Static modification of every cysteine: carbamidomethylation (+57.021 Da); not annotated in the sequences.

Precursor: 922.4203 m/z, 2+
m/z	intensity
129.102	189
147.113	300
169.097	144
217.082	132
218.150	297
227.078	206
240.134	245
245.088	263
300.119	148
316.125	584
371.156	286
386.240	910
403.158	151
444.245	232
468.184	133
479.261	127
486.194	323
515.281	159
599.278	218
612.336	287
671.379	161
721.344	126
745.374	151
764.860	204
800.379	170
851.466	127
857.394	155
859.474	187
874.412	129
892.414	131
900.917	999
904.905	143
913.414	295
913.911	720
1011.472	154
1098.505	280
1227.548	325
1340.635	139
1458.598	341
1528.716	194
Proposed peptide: [Carbamyl]-SNASTLESHETEEPAAK
Assignment confidence: near certain, 99%
Chemical formula: C74H118N22O33
Intensity explained: 72%
Cleavages seen: 14 of 16
Precursor neutral mass: 1842.826 Da
Order not shown by the fragments: T11-E12, P14-A15
Annotated peaks:
m/z 129.102: y1-H2O
m/z 147.113: y1
m/z 169.097: int PA
m/z 217.082: int ES
m/z 218.150: y2
m/z 227.078: b2-H2O
m/z 240.134: int PAA
m/z 245.088: b2
m/z 316.125: b3
m/z 386.240: y4
m/z 403.158: b4
m/z 486.194: b5-H2O
m/z 515.281: y5
m/z 599.278: b6-H2O
m/z 721.344: y13^2+
m/z 745.374: y7
m/z 764.860: y14^2+
m/z 800.379: y15^2+
m/z 857.394: y16^2+
m/z 874.412: y8
m/z 913.414: precursor-H2O^2+
m/z 913.911: precursor-NH3^2+
m/z 1011.472: y9
m/z 1098.505: y10
m/z 1227.548: y11
m/z 1340.635: y12
m/z 1458.598: b13
m/z 1528.716: y14

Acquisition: Source organism: Homo sapiens. Conditions of this sample: material: cells; strain: 143B.TK- and its rho0 derivative (mixed); method: SILAC labelling, Q Exactive; silac mix: rho0 cells versus parental 143B.TK- cells. Proteins were proteolysed with trypsin. Acquired with HCD fragmentation.